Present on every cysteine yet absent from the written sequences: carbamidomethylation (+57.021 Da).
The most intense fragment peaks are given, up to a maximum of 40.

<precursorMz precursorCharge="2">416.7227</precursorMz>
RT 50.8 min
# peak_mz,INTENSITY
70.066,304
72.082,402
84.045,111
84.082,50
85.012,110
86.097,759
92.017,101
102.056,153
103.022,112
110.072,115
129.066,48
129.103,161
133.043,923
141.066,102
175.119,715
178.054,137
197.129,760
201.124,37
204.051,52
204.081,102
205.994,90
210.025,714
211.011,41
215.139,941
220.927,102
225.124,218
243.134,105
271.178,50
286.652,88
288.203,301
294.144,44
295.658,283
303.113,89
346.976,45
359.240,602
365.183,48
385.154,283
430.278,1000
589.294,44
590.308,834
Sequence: ELCAAIR
Chance of being right: 0.99
Modified residues: only the fixed ones
Formula: C34H61N11O11S
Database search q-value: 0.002
Protein: Beta-hexosaminidase (nagZ, Q9HZK0)
Protein's organism: Pseudomonas aeruginosa
Order not fixed by the main ion series: E1-L2
Peak annotations: 175.119 y1, 288.203 y2, 359.240 y3, 430.278 y4, 590.308 y5, 295.658 y5^2, 243.134 b2, 271.178 y2-NH3, 225.124 b2-H2O, 385.154 b3-H2O, 102.056 a1, 215.139 a2, 303.113 internal-CAA, 84.045 immonium E-H2O, 86.097 immonium L/I, 133.043 immonium C(cam)

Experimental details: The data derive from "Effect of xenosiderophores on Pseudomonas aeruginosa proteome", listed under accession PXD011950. Sample: Pseudomonas aeruginosa PAO1. The enzyme used for digestion was trypsin. MS instrument: Q Exactive.